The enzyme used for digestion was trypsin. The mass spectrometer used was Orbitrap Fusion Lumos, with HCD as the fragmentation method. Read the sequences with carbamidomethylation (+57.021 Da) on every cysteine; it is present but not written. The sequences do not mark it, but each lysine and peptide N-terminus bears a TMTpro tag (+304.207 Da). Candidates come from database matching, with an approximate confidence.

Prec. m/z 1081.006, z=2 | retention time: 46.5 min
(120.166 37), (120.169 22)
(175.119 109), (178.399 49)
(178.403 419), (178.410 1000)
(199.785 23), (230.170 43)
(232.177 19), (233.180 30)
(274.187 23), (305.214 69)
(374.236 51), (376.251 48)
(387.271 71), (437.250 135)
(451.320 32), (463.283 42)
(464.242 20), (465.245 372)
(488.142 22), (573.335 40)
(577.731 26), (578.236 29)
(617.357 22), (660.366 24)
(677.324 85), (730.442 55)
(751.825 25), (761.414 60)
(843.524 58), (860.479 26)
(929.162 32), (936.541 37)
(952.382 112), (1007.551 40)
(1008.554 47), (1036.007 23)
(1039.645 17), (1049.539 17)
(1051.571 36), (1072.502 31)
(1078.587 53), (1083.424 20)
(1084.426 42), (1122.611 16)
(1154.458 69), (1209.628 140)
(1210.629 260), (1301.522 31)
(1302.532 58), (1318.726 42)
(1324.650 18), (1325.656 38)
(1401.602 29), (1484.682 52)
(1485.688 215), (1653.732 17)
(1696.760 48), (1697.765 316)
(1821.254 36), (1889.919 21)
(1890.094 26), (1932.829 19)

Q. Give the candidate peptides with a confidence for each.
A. CPDCDMAFVTSGELVR 99%

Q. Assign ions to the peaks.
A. y1 = 175.119; y2 = 274.187; whole tag = 305.214; y3 = 387.271; a1 = 437.250; b1 = 465.245; int. PDCD = 488.142; y5 = 573.335; y6 = 660.366; b3 = 677.324; y7 = 761.414; y8 = 860.479; b5 = 952.382; y9 = 1007.551; y9 M+1 = 1008.554; y10 = 1078.587; b6 = 1083.424; b7 = 1154.458; y11 = 1209.628; b8 = 1301.522; y12 = 1324.650; y13 = 1484.682; y15 = 1696.760

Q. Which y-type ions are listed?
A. y1, y2, y3, y5, y6, y7, y8, y9, y10, y11, y12, y13 and y15.

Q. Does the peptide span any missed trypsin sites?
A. It has none.

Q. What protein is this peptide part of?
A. Transcriptional repressor CTCF (CTCF, P49711), residues 324 to 339.

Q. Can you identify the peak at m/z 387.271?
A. The signal at m/z 387.271 corresponds to y3, namely the last 3 residues (LVR), charge 1+.